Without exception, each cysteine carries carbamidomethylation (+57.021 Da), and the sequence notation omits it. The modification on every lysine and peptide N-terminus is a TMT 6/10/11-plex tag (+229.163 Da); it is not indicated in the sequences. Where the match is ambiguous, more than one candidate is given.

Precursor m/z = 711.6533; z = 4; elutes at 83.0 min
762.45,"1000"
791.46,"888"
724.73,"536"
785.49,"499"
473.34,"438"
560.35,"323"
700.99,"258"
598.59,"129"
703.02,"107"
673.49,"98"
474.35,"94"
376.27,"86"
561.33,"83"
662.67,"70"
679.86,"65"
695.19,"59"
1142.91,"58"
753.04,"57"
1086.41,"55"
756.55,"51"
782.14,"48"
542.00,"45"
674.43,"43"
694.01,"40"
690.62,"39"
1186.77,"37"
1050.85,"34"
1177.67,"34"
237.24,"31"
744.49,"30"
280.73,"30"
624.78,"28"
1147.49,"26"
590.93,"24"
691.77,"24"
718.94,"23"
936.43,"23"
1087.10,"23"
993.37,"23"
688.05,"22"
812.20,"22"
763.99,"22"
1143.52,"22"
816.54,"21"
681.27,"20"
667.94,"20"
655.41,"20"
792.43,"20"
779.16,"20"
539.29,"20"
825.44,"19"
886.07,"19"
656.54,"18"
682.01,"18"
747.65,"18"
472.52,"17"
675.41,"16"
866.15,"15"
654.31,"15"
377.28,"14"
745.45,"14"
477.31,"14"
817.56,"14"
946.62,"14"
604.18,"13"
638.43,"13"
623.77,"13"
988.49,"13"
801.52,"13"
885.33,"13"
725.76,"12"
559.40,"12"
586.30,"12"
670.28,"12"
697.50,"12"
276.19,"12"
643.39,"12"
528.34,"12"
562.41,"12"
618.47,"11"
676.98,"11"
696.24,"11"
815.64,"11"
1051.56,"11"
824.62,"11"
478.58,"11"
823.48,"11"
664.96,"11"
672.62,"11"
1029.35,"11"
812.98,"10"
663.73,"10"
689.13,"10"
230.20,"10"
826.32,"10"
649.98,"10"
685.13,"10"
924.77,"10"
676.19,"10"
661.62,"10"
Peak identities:
376.27 → y1
473.34 → y2
237.24 → y2^2
560.35 → y3
280.73 → y3^2
673.49 → y4
744.49 → y5
598.59 → b7^2
812.20 → b11^2
700.99 → b15^3
724.73 → b16^3
762.45 → b17^3
791.46 → b18^3
655.41 → y4-H2O
377.28 → y1 M+1
474.35 → y2 M+1
561.33 → y3 M+1
674.43 → y4 M+1
745.45 → y5 M+1
Call: ASTLVHKPQSDFTNDALSPK
Confidence: confident, 99%
Chemical formula: C118[13C]12H210N29[15N]3O38
Calculated mass: 2842.5797 Da
Mass error: +1.5 ppm
Explained intensity: 64%
Bonds covered: 7 of 19
Species: Homo sapiens
Observed mass: 2842.584 Da
Order not shown by the fragments: A1-K7, P8-D11, F12-D15

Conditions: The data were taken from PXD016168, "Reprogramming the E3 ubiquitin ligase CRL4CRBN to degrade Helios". Species sampled: Homo sapiens. Sample details: run type: fraction series; strain: Jurkat; material: cells; health: T-cell acute lymphoblastic leukemia cell line; time: 4 hours; tmt channels: vehicle (DMSO) x3, ALV1 1 µM, ALV2 1 µM; fraction: 2. Cleaved with trypsin. Mass spectrometer: Orbitrap Fusion Lumos. Fragmentation method: CID. Low-resolution MS/MS; allow 0.5 m/z on fragment masses.